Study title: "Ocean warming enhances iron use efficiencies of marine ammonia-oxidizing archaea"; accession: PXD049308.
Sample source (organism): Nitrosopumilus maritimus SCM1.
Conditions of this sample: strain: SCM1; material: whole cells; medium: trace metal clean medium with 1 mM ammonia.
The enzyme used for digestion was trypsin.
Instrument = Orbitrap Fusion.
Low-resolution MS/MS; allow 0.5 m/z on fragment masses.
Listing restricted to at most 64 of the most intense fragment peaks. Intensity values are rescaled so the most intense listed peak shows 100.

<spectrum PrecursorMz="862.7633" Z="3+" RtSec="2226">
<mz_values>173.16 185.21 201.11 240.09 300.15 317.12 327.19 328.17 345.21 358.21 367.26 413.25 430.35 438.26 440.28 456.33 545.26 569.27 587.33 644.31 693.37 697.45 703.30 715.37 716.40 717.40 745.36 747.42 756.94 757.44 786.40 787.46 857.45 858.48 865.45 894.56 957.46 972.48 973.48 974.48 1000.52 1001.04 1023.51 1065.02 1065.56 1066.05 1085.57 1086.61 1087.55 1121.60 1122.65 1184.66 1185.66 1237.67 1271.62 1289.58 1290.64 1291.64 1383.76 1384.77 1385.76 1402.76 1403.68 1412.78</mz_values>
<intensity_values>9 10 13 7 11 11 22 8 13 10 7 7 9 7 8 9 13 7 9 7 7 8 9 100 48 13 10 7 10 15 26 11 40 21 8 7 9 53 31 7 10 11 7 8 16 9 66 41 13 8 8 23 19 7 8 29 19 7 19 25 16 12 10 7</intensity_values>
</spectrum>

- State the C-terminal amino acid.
  Residue: lysine (K).

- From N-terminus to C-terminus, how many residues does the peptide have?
  Residues: 26.

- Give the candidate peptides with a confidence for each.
  ISGSIESALDNSDLVIDAAPGGHGYK
Assignment confidence: 99%

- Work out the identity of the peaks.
  * 367.26 = y(3) +GYK
* 715.37 = y(7)
* 358.21 = y(7)²⁺
* 786.40 = y(8) +A
* 857.45 = y(9) +A
* 972.48 = y(10) +D
* 1085.57 = y(11) +I
* 1184.66 = y(12) +V
* 1412.78 = y(14) +DL
* 957.46 = y(19)²⁺
* 1000.52 = y(20)²⁺ +S
* 1065.02 = y(21)²⁺ +E
* 1121.60 = y(22)²⁺ +I
* 201.11 = b(2) +IS
* 345.21 = b(4) +GS
* 587.33 = b(6) +IE
* 745.36 = b(8) +SA
* 1289.58 = b(13)
* 1402.76 = b(14) +L
* 697.45 = y(7)-H2O
* 240.09 = b(3)-H2O
* 327.19 = b(4)-H2O
* 440.28 = b(5)-H2O
* 569.27 = b(6)-H2O
* 1271.62 = b(13)-H2O
* 173.16 = a(2)
* 716.40 = y(7) 13C
* 787.46 = y(8) 13C
* 1086.61 = y(11) 13C
* 1185.66 = y(12) 13C
* 1290.64 = b(13) 13C
* 1403.68 = b(14) 13C